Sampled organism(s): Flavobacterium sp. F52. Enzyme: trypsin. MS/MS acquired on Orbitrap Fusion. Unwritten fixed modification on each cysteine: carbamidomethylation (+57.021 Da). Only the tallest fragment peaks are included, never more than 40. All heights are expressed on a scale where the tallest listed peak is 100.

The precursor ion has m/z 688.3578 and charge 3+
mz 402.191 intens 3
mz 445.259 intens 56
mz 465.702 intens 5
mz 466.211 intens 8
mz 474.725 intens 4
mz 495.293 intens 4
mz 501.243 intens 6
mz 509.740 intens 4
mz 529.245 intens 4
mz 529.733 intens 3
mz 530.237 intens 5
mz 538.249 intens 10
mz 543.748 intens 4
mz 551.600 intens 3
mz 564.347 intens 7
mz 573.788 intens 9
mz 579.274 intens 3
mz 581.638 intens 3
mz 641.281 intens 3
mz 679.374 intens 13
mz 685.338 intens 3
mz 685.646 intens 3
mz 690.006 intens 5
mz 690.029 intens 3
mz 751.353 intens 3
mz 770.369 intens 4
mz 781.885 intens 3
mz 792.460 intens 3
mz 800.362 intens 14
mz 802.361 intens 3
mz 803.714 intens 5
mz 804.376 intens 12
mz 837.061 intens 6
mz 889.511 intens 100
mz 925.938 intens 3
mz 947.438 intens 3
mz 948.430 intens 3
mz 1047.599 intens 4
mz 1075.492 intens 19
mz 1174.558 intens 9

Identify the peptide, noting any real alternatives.
IRDNWDFAGVPIDIYIR (0.99)

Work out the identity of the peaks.
y(7)^2 445.259; b(8)^2 509.740; b(9)-H2O^2 529.245; b(9)-NH3^2 529.733; b(9)^2 538.249; y(4) 564.347; b(10)-NH3^2 579.274; y(5) 679.374; b(5) 685.338; y(6) 792.460; b(6) 800.362; y(7) 889.511; b(7) 947.438; b(9) 1075.492; b(10) 1174.558